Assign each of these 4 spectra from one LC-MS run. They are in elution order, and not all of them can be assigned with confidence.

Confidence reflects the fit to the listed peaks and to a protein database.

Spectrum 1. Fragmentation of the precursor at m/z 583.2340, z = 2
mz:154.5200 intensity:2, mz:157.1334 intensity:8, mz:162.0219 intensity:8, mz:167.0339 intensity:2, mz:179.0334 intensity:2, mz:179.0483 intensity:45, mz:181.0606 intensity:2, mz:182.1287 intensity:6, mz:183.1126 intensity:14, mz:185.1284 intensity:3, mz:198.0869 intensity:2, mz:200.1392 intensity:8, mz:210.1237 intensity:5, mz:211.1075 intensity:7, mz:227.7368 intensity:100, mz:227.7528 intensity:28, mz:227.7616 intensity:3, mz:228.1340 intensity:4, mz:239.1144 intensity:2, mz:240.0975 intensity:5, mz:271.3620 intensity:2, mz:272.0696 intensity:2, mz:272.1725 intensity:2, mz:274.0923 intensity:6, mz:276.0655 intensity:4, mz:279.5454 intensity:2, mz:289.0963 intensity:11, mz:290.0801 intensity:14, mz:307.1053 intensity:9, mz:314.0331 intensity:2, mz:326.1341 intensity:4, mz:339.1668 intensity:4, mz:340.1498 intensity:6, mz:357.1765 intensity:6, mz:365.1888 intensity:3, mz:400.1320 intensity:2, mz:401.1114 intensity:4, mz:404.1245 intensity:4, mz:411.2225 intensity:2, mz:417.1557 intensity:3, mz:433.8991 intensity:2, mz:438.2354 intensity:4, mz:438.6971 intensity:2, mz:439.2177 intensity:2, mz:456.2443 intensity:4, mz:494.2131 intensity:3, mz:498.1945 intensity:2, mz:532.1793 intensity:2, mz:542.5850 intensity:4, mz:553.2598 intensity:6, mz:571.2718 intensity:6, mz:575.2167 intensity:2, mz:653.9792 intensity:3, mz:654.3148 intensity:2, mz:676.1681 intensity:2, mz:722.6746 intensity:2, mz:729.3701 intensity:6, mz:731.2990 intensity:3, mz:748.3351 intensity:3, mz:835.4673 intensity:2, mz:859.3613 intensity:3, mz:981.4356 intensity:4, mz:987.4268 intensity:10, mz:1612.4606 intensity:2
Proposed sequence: QVEVDC[Carbamidomethyl]QQC[Carbamidomethyl]
Confidence: near certain, 99%
Competing matches: none
PTMs: carbamidomethylation on C6 and carbamidomethylation on C9
Molecular formula: C44H72N14O19S2
Precursor error: -0.4 ppm
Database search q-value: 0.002
Residues whose order the peaks leave open: Q1-V2
Peak annotations: 179.0483 y1; 200.1392 a2; 210.1237 b2-18; 211.1075 b2-17; 228.1340 b2; 289.0963 y2-18; 290.0801 y2-17; 307.1053 y2; 339.1668 b3-18; 340.1498 b3-17; 357.1765 b3; 404.1245 internal DC[Carbamidomethyl]Q; 417.1557 y3-18; 438.2354 b4-18; 439.2177 b4-17; 456.2443 b4; 532.1793 internal DC[Carbamidomethyl]QQ; 553.2598 b5-18; 571.2718 b5; 731.2990 b6; 859.3613 b7; 987.4268 b8

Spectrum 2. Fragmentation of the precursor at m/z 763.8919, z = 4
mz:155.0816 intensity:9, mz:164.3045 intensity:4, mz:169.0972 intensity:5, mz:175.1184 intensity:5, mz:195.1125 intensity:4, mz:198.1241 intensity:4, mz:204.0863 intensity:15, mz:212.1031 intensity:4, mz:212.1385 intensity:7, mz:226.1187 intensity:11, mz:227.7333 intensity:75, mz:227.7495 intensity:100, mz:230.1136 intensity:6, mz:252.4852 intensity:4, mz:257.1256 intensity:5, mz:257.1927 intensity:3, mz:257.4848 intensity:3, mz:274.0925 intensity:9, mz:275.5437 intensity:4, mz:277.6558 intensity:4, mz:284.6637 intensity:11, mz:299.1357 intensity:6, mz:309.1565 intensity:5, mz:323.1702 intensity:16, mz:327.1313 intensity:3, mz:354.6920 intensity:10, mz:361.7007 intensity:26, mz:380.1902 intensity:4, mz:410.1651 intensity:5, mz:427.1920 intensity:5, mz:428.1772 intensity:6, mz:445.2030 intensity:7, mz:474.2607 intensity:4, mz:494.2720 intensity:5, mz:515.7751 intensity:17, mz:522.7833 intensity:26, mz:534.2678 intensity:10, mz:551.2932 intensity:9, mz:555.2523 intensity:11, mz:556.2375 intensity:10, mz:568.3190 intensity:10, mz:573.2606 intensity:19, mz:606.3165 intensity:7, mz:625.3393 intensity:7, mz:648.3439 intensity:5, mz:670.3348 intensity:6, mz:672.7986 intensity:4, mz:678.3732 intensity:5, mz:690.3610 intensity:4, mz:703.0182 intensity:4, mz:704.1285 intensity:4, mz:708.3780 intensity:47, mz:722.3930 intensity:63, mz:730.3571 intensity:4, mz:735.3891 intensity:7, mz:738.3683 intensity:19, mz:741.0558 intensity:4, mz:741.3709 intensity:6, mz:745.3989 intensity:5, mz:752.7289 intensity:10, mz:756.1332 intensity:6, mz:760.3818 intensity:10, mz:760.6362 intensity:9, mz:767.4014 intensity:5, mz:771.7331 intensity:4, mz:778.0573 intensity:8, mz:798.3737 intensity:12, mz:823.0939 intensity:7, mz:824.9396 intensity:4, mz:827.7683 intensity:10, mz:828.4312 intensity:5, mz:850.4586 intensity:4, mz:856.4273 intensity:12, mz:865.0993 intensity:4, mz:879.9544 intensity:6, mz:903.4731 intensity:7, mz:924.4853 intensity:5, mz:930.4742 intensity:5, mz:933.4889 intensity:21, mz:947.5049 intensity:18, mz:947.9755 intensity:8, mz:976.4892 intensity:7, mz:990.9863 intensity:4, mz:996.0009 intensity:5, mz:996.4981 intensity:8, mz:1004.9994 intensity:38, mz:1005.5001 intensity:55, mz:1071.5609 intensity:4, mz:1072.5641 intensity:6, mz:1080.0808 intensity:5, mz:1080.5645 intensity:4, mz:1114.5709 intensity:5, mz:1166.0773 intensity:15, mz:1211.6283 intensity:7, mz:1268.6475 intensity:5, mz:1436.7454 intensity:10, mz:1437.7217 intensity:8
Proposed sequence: unidentified

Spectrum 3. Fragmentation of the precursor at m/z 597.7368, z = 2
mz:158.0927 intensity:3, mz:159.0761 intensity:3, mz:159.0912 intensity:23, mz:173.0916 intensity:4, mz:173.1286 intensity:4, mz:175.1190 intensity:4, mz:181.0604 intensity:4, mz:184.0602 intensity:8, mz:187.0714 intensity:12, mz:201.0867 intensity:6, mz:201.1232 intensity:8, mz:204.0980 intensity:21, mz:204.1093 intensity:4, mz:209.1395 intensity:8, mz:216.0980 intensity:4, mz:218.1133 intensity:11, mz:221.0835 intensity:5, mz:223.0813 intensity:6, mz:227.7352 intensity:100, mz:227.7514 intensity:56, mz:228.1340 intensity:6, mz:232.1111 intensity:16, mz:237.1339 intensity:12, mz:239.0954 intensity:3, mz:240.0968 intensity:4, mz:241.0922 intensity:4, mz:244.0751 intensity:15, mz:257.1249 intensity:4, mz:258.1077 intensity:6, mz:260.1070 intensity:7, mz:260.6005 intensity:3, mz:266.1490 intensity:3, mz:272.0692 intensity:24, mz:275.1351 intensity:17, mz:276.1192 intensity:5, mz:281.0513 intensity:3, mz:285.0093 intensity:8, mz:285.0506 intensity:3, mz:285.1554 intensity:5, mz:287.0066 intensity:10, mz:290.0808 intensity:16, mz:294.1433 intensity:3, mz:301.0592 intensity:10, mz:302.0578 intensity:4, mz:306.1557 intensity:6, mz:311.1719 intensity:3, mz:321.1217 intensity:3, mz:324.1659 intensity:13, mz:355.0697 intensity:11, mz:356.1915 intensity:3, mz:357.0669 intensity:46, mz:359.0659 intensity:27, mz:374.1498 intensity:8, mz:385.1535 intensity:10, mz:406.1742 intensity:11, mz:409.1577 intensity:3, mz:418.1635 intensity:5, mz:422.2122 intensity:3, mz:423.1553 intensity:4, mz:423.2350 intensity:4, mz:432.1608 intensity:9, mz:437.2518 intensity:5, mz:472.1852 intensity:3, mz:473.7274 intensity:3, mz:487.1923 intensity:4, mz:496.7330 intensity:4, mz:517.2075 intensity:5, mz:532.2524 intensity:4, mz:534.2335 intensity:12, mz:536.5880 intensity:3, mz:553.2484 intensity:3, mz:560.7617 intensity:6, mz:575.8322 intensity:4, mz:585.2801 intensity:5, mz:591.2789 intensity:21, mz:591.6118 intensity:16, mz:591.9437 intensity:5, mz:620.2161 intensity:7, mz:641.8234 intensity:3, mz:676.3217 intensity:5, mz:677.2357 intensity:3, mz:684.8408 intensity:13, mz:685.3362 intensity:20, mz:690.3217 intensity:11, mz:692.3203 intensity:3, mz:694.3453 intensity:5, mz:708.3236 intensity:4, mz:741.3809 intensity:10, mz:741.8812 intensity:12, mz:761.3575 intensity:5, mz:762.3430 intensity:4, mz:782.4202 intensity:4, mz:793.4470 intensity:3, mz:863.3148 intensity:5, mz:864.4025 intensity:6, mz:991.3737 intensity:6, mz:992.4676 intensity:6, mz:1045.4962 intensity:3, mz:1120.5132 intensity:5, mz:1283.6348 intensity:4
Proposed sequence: C[Carbamidomethyl]VNMDGWQAN
Confidence: likely, 70%
Competing matches: none
Peak annotations: 159.0912 W immonium; 187.0714 y2-17; 204.0980 y2; 232.1111 a2; 260.1070 b2; 374.1498 b3; 620.2161 b5; 677.2357 b6; 863.3148 b7; 991.3737 b8

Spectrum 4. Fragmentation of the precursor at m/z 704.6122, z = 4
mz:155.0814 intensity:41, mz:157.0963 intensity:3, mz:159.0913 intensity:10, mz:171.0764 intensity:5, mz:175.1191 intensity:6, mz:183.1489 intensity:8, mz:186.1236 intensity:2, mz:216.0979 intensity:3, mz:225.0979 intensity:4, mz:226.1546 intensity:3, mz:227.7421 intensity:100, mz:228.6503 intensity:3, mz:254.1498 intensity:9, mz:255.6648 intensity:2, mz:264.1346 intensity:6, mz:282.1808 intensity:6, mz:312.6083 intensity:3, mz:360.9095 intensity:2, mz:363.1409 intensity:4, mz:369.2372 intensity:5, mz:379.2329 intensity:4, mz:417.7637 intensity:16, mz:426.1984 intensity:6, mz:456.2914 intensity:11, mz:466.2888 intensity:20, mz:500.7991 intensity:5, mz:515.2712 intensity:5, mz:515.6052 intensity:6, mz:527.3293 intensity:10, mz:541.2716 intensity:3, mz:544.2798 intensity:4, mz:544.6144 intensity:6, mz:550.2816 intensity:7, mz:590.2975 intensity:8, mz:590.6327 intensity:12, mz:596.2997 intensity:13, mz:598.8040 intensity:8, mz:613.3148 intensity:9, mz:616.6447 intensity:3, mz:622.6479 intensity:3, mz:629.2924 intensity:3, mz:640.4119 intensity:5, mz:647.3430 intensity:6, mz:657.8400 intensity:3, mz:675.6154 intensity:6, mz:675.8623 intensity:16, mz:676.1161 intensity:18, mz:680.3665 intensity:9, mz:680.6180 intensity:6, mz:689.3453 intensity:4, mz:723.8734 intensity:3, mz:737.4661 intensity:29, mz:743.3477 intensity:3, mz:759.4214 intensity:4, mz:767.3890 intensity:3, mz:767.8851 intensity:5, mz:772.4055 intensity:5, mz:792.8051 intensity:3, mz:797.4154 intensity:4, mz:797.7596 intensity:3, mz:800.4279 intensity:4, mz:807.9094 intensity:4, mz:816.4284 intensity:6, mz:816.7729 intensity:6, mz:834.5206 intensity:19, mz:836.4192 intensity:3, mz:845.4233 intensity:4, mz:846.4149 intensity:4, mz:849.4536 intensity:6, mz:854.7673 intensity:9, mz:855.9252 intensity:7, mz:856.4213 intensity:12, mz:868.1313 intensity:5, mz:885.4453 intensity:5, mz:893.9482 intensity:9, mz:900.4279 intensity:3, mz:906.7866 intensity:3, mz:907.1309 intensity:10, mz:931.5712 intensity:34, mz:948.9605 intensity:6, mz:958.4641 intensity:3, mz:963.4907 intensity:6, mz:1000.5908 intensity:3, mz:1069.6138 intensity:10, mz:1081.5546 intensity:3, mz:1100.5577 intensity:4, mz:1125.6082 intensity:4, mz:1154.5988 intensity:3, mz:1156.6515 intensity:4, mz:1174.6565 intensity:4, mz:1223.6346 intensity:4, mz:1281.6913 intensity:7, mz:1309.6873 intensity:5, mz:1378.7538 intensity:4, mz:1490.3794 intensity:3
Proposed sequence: PGVGDVSRPFSPPIHSSS[Phospho]PPPIAPLAR
Confidence: very likely, 95%
Competing matches: none
PTMs: phosphorylation on S18
Molecular formula: C124H196N35O38P
Precursor error: -0.8 ppm
Residues whose order the peaks leave open: P1-G2, G4-D5, V6-S11, P13-H15, S17-S18, P24-A26
Peak annotations: 155.0814 b2; 157.0963 internal GV; 175.1191 y1; 225.0979 internal HS; 226.1546 a3; 228.6503 y4^2; 254.1498 b3; 282.1808 internal PIA; 369.2372 y7^2; 379.2329 internal PPIA; 417.7637 y8^2; 426.1984 b5; 456.2914 y4; 466.2888 y9^2; 500.7991 y10-98^2; 515.2712 b15^3; 515.6052 b15^3 isotope; 527.3293 y5; 541.2716 b11-18^2; 544.2798 b16^3; 544.6144 b16^3 isotope; 550.2816 b11^2; 590.2975 b12-17^2; 598.8040 b12^2; 640.4119 y6; 737.4661 y7; 772.4055 b15^2; 797.4154 y22^3; 834.5206 y8; 854.7673 y24^3; 893.9482 b18-98^2; 931.5712 y9; 1000.5908 y10-98; 1174.6565 y12-98

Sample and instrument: The protease used was trypsin. Peptides were fragmented with HCD.